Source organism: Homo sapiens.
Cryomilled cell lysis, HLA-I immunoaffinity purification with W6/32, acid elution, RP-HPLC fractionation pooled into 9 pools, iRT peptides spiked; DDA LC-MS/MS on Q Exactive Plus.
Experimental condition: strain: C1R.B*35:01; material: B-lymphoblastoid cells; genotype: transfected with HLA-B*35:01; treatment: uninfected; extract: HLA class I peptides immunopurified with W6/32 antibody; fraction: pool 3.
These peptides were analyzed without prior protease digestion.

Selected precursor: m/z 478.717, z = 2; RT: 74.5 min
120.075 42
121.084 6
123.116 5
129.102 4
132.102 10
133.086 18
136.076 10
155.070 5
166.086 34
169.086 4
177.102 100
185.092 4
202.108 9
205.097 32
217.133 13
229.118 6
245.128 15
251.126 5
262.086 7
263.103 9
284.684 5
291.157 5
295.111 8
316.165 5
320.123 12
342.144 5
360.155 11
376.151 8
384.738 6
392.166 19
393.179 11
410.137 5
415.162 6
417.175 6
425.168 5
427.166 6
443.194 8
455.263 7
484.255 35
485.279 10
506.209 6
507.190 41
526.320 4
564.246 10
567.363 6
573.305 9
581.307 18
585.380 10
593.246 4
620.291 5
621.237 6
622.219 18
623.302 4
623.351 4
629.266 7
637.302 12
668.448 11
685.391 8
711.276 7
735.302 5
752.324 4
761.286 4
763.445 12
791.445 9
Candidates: {"GFDPFM(ox)NL": "near certain, 99%"}
PTMs: oxidation on M6
Matched intensity: 41%
Bonds covered: 6 of 7
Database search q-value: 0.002
Precursor neutral mass: 955.419 Da
Residues the ladder does not order: G1-F2
Peak assignments: 132.102: y1; 177.102: a2; 205.097: b2; 229.118: y2-NH3; 320.123: b3; 360.155: FDP internal; 376.151: y3-NH3; 392.166: PFM(ox) internal; 393.179: y3; 417.175: b4; 506.209: PFM(ox)N internal; 507.190: DPFM(ox) internal; 564.246: b5; 573.305: y5-CH4SO; 637.302: y5; 711.276: b6; 735.302: y6-NH3; 752.324: y6